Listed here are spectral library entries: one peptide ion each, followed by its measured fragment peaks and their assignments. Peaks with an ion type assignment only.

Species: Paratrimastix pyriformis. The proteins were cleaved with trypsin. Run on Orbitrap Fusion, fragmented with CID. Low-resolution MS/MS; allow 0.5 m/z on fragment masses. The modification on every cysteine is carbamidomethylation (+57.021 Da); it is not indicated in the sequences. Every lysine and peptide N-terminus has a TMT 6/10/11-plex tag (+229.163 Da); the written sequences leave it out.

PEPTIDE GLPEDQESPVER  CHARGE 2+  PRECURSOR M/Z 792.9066
1. 741.44,1.000 b5
2. 844.41,0.756 y7
3. 1185.61,0.746 y10
4. 784.10,0.424 prec-H2O²⁺
5. 587.28,0.408 y5
6. 400.35,0.366 b2
7. 998.63,0.327 b7
8. 372.38,0.209 a2
9. 287.24,0.200 b1
10. 1085.65,0.188 b8
11. 827.34,0.163 y7-NH3
12. 1410.79,0.154 b11
13. 959.48,0.138 y8
14. 626.27,0.124 b4
15. 1186.57,0.095 y10 iso1
16. 500.22,0.077 y4
17. 869.49,0.070 b6
18. 1067.55,0.064 b8-H2O
19. 970.48,0.055 a7
20. 483.27,0.046 y4-NH3
21. 716.26,0.043 y6
22. 593.29,0.041 y10²⁺
23. 1281.70,0.038 b10
24. 259.27,0.037 a1
Conf.: 0.99